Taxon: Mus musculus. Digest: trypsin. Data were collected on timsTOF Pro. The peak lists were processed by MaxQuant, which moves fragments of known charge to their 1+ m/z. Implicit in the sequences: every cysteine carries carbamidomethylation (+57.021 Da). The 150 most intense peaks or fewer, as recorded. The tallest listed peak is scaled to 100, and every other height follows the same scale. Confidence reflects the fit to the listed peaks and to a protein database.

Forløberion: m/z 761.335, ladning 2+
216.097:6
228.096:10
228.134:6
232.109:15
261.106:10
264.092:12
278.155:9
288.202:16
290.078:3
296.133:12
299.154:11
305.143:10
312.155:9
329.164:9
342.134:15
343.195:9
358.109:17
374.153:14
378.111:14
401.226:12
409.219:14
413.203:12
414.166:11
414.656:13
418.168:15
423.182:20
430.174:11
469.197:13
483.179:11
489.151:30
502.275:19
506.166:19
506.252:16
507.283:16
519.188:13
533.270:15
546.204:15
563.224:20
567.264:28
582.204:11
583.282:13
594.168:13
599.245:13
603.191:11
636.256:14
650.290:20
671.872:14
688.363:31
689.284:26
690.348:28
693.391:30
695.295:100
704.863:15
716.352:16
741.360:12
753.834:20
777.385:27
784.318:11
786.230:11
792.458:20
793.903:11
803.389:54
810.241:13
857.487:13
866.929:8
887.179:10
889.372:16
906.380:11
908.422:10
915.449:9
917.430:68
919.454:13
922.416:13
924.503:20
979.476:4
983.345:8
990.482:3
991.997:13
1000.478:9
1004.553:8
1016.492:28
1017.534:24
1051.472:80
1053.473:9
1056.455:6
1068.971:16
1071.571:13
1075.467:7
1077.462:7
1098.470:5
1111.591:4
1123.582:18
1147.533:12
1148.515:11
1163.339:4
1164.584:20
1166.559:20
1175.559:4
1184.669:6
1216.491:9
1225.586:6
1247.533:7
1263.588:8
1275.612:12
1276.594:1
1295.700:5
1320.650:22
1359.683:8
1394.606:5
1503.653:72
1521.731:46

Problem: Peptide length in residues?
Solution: The peptide has 13 residues.

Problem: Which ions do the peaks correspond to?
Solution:
* 232.11 = a2
* 288.20 = y2
* 358.11 = b3-NH3
* 489.15 = b4-NH3
* 506.17 = b4
* 688.36 = y6
* 803.39 = y7
* 917.43 = y8
* 1016.49 = y9
* 1147.53 = y10

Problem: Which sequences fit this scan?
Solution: QMDMVNDGVEDLR (confidence 99%)